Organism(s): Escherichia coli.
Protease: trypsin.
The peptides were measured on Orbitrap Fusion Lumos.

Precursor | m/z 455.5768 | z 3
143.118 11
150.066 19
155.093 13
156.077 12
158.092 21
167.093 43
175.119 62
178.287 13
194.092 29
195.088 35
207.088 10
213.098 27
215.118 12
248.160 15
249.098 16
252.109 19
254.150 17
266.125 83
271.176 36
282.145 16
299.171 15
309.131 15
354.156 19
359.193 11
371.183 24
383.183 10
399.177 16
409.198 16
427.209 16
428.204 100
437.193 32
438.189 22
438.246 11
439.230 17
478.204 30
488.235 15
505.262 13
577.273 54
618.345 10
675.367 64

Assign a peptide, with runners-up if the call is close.
HQPDVIGLQETK
Assignment confidence: firm

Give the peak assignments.
248.160 is y2 +TK | 505.262 is y4 +QE | 618.345 is y5 +L | 675.367 is y6 +G | 266.125 is b2 +HQ | 478.204 is b4 +PD | 577.273 is b5 +V | 359.193 is y3-H2O | 488.235 is y4-NH3 | 249.098 is b2-NH3 | 299.171 is internal-GLQ